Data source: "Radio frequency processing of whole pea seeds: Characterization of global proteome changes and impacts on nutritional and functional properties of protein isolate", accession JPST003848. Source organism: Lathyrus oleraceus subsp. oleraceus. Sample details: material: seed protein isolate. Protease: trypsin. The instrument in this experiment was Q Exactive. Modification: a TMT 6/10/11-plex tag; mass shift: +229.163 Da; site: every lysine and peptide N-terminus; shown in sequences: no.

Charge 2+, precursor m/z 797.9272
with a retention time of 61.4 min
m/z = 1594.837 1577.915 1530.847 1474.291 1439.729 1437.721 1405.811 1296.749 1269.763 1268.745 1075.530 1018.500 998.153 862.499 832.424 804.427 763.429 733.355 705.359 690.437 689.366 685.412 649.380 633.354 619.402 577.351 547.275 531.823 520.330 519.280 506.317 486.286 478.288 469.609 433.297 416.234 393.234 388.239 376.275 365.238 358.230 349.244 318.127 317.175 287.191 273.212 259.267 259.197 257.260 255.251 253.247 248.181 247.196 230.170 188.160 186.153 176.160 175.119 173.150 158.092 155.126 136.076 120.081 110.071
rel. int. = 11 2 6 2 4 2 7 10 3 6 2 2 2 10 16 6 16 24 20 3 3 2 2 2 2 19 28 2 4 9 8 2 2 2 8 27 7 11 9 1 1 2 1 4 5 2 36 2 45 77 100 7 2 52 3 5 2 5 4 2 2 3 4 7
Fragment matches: y1 +K (376.275) | y2 +G (433.297) | y3 +S (520.330) | y4 +G (577.351) | y5 +W (763.429) | y6 +V (862.499) | b1 +G (287.191) | b2 +E (416.234) | b3 +M (547.275) | b4 +W (733.355) | b5 +V (832.424) | b6 +W (1018.500) | b7 +G (1075.530) | a1 (259.197) | a2 (388.239) | a3 (519.280) | a4 (705.359) | a5 (804.427) | precursor (1594.837) | whole tag (230.170)
Top hit: GEMWVWGSGK, 99%
Mods: only the fixed ones | Molecular formula: C68[13C]8H113N15[15N]2O18S | Theoretical neutral mass: 1593.8379 Da | Explained intensity: 42% | Backbone bonds with an ion: 9 of 9 | Source protein: RCC1-like domain-containing protein (KIW84_024599, A0A9D4YM00) | Neutral mass: 1593.840 Da